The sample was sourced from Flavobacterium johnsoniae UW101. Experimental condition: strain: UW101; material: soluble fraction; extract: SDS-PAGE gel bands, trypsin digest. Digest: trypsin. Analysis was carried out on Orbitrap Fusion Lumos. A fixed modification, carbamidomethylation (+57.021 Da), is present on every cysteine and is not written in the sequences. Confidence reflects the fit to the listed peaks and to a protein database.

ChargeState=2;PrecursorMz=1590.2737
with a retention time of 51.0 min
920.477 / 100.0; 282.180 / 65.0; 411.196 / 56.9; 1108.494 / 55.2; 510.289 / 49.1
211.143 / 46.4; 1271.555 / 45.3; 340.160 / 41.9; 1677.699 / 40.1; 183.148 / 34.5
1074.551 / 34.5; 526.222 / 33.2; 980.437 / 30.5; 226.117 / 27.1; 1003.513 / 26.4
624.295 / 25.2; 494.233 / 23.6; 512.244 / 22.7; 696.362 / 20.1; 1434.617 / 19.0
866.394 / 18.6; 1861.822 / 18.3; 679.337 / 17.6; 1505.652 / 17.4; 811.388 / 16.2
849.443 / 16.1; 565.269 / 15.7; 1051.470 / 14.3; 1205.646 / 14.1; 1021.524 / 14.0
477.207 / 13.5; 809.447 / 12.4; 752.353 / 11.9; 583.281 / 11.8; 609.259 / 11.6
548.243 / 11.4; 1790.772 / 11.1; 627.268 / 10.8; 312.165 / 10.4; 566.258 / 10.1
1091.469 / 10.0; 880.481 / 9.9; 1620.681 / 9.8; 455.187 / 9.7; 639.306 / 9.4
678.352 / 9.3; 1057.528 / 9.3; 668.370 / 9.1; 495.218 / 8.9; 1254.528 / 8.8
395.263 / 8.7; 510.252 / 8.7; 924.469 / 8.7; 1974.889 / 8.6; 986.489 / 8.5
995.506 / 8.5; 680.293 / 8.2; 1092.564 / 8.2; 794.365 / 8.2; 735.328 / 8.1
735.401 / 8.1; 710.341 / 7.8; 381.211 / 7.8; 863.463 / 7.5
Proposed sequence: [+26.0157]-ALAIDPQNATALLAIGDAYYGANNQNEAYK
P(correct): 0.90
Lower-ranked matches: none
Precursor mass error: -7.6 ppm | Bonds covered: 25 of 29 | Protein: TPR repeat-containing protein (Fjoh_0488, A5FMN9) | Residues: 150-179 | Organism: Flavobacterium johnsoniae | Order not fixed by the main ion series: A1-L2, P6-Q7, A28-K30
Ion assignments:
920.477 / 100.0 (b9+); 282.180 / 65.0 (b3+); 411.196 / 56.9 (int(PQNA)); 1108.494 / 55.2 (y10+); 510.289 / 49.1 (b5+)
211.143 / 46.4 (b2+); 1271.555 / 45.3 (y11+); 340.160 / 41.9 (int(PQN)); 1677.699 / 40.1 (y15+); 183.148 / 34.5 (a2+)
1074.551 / 34.5 (b11-H2O+); 526.222 / 33.2 (unassigned); 980.437 / 30.5 (y8+); 226.117 / 27.1 (int(PQ)); 1003.513 / 26.4 (b10-H2O+)
624.295 / 25.2 (y5+); 494.233 / 23.6 (unassigned); 512.244 / 22.7 (int(PQNAT)); 696.362 / 20.1 (unassigned); 1434.617 / 19.0 (y12+)
866.394 / 18.6 (y7+); 1861.822 / 18.3 (y17+); 679.337 / 17.6 (unassigned); 1505.652 / 17.4 (y13+); 811.388 / 16.2 (unassigned)
849.443 / 16.1 (b8+); 565.269 / 15.7 (unassigned); 1051.470 / 14.3 (y9+); 1205.646 / 14.1 (b12+); 1021.524 / 14.0 (b10+)
477.207 / 13.5 (unassigned); 809.447 / 12.4 (unassigned); 752.353 / 11.9 (y6+); 583.281 / 11.8 (int(PQNATA)); 609.259 / 11.6 (unassigned)
548.243 / 11.4 (unassigned); 1790.772 / 11.1 (y16+); 627.268 / 10.8 (unassigned); 312.165 / 10.4 (unassigned); 566.258 / 10.1 (unassigned)
1091.469 / 10.0 (y10-NH3+); 880.481 / 9.9 (unassigned); 1620.681 / 9.8 (y14+); 455.187 / 9.7 (int(DPQN)); 639.306 / 9.4 (unassigned)
678.352 / 9.3 (unassigned); 1057.528 / 9.3 (unassigned); 668.370 / 9.1 (unassigned); 495.218 / 8.9 (unassigned); 1254.528 / 8.8 (y11-NH3+)
395.263 / 8.7 (b4+); 510.252 / 8.7 (y4+); 924.469 / 8.7 (unassigned); 1974.889 / 8.6 (y18+); 986.489 / 8.5 (unassigned)
995.506 / 8.5 (unassigned); 680.293 / 8.2 (unassigned); 1092.564 / 8.2 (b11+); 794.365 / 8.2 (unassigned); 735.328 / 8.1 (y6-NH3+)
735.401 / 8.1 (b7+); 710.341 / 7.8 (unassigned); 381.211 / 7.8 (y3+); 863.463 / 7.5 (unassigned)